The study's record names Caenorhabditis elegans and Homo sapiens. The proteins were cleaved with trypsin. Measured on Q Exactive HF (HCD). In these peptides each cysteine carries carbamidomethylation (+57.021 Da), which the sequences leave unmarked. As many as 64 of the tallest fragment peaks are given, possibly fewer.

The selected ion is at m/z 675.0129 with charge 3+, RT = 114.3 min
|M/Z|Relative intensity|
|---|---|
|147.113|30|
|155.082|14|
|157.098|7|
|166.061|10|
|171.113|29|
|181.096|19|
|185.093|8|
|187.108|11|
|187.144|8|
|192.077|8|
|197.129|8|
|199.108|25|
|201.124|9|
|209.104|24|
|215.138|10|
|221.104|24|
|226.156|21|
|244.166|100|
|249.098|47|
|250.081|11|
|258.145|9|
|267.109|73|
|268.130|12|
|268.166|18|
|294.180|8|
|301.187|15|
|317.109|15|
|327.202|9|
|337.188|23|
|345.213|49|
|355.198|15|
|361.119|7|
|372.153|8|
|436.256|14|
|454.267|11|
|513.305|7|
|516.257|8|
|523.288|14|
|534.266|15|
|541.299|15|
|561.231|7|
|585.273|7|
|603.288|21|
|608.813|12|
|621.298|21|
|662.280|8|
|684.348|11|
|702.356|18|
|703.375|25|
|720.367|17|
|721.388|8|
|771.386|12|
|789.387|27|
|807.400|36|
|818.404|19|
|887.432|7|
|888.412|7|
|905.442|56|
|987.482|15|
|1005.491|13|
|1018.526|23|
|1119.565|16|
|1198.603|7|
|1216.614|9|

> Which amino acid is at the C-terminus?
Lysine, i.e. K.

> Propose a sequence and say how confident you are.
#1 EHPGLSVSPTLSDNMLTPK: near certain

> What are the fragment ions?
147.11 [y1] | 155.08 [int PG] | 157.10 [int SP-CO] | 171.11 [int GL] | 181.10 [int PT-H2O] | 185.09 [int SP] | 187.11 [int SV] | 187.14 [int TL-CO] | 197.13 [int TL-H2O] | 199.11 [int PT] | 201.12 [int LS] | 215.14 [int TL] | 226.16 [y2-H2O] | 244.17 [y2] | 249.10 [b2-H2O] | 258.15 [int GLS] | 267.11 [b2] | 268.17 [int PGL] | 317.11 [int SDN] | 327.20 [y3-H2O] | 345.21 [y3] | 355.20 [int PGLS] | 361.12 [int DNM] | 454.27 [int PGLSV] | 516.26 [b5-H2O] | 534.27 [b5] | 541.30 [int PGLSVS] | 603.29 [b6-H2O] | 608.81 [y11++] | 621.30 [b6] | 702.36 [b7-H2O] | 703.38 [y6] | 720.37 [b7] | 789.39 [b8-H2O] | 807.40 [b8] | 818.40 [y7] | 887.43 [y8-H2O] | 888.41 [y8-NH3] | 905.44 [y8] | 987.48 [b10-H2O] | 1005.49 [b10] | 1018.53 [y9] | 1119.57 [y10] | 1198.60 [y11-H2O] | 1216.61 [y11]

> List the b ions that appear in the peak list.
b2, b5, b6, b7, b8 and b10.

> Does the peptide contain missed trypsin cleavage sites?
No missed sites.

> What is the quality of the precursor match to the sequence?
From the calculated m/z, 675.0103, an error of +3.8 ppm follows.